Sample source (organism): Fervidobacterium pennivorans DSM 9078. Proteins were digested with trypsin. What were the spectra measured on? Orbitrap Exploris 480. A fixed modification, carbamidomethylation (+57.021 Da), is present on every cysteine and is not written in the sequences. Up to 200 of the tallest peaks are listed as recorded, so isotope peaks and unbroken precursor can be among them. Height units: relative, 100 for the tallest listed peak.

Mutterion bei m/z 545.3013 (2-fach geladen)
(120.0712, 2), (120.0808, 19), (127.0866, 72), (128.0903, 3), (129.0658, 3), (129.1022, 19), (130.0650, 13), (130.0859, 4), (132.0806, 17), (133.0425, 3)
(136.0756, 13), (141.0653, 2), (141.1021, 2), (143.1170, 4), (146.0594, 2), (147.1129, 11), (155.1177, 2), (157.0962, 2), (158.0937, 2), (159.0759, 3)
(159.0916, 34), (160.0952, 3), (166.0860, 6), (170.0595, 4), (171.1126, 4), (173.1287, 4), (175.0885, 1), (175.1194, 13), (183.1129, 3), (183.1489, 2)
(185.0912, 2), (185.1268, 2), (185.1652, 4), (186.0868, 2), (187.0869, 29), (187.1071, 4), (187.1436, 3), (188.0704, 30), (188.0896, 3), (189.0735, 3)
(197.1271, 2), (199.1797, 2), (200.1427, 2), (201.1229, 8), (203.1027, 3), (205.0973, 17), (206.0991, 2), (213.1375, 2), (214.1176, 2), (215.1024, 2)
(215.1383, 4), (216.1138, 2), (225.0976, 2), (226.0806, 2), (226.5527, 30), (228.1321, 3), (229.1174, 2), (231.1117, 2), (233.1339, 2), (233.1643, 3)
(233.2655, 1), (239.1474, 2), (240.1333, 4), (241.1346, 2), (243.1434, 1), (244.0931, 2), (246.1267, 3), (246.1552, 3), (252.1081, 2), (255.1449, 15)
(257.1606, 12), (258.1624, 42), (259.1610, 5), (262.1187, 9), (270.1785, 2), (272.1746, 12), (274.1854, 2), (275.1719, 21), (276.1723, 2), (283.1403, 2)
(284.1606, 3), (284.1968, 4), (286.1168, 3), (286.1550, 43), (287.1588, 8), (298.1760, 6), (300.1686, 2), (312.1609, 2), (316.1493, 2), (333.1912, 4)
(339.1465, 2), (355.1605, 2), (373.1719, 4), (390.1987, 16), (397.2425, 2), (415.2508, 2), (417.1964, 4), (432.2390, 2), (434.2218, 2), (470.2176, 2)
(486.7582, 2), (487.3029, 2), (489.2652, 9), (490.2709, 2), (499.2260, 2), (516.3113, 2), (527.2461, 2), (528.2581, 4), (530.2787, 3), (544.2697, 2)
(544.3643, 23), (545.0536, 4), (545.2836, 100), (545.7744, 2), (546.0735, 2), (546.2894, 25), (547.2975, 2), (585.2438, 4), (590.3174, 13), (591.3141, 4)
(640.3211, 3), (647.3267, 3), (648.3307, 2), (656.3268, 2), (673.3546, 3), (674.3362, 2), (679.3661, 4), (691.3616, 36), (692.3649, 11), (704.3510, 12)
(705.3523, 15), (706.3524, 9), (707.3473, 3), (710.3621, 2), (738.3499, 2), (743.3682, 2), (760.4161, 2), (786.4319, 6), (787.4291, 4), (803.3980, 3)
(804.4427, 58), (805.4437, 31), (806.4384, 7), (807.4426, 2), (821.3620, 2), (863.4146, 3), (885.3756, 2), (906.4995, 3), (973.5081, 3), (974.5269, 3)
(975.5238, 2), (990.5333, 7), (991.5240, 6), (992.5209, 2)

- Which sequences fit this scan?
  VWLTTVDQK
Certainty: 99%

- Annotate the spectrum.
  y1-H2O 129.1022, y1-NH3 130.0859, y1 147.1129, immonium W 159.0916, immonium W M+1 160.0952, y2-H2O 257.1606, a2 258.1624, y2 275.1719, y2 M+1 276.1723, b2 286.1550, b2 M+1 287.1588, internal TVD 316.1493, y3-NH3 373.1719, y3 390.1987, internal TTVD 417.1964, y8-H2O++ 486.7582, y4 489.2652, y4 M+1 490.2709, y5 590.3174, y6-H2O 673.3546, y6-NH3 674.3362, y6 691.3616, y6 M+1 692.3649, y7-H2O 786.4319, y7-H2O M+1 787.4291, y7 804.4427, y7 M+1 805.4437, y8-NH3 973.5081, y8 990.5333
Probably mixed in: LGIVGCGIAAR [z=2] - b2 171.1126, y1 175.1194, y2 246.1552, b3 284.1968, y5 487.3029, y6 647.3267, y7 704.3510